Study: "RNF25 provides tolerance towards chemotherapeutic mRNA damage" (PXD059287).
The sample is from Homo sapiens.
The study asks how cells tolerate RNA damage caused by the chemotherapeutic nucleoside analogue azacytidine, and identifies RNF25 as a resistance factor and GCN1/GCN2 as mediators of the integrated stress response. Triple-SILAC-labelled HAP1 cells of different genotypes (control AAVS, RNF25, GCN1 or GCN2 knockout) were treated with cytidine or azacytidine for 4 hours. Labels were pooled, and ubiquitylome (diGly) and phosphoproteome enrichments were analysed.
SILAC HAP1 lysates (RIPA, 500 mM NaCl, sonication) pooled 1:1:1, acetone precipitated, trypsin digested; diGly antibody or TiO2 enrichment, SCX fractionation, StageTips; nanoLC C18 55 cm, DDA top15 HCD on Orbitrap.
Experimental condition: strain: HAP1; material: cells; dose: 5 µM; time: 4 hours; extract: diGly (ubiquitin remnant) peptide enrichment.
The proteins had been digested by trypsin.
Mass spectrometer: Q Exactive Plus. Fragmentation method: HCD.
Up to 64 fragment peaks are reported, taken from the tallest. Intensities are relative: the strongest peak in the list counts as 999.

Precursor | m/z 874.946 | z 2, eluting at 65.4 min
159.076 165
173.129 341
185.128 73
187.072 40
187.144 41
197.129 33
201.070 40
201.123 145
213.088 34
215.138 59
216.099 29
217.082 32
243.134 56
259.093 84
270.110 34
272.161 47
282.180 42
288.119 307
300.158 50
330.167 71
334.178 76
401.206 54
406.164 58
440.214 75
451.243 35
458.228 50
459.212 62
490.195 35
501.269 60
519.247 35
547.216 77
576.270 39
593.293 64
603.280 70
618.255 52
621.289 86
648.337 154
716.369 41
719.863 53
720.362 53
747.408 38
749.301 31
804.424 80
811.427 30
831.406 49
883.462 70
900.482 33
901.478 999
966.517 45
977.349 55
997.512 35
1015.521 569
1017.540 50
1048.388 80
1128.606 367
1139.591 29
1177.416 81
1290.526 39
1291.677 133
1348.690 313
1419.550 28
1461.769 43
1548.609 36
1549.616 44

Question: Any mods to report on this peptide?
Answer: Yes. What should be reported: a heavy SILAC label on R16.

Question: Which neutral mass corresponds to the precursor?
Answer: It comes to 1747.877 Da, via (m/z − 1.00728) × 2.

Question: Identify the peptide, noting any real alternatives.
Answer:
- TGELGYLNPGVFTQSR[Label:13C(6)15N(4)], very high

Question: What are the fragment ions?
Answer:
  185.128 y1
  272.161 y2
  501.269 y4
  648.337 y5
  747.408 y6
  804.424 y7
  901.478 y8
  451.243 y8²⁺
  1015.521 y9
  1128.606 y10
  1291.677 y11
  1348.690 y12
  1461.769 y13
  159.076 b2
  288.119 b3
  401.206 b4
  458.228 b5
  621.289 b6
  883.462 y8-H2O
  997.512 y9-H2O
  270.110 b3-H2O
  440.214 b5-H2O
  603.280 b6-H2O
  716.369 b7-H2O
  593.293 a6
  187.072 GE internal
  215.138 EL-CO internal
  216.099 QS internal
  243.134 EL internal
  300.158 GEL internal
  334.178 LGY internal

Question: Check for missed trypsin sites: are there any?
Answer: No missed cleavages.

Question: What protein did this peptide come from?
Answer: Vitamin K-dependent gamma-carboxylase (GGCX, P38435), residues 420 to 435.

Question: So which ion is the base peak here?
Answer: The annotation at m/z 901.478 is y8, which stands for the last 8 residues (PGVFTQSR), charge 1+.

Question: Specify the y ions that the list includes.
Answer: y1, y2, y4, y5, y6, y7, y8, y9, y10, y11, y12 and y13.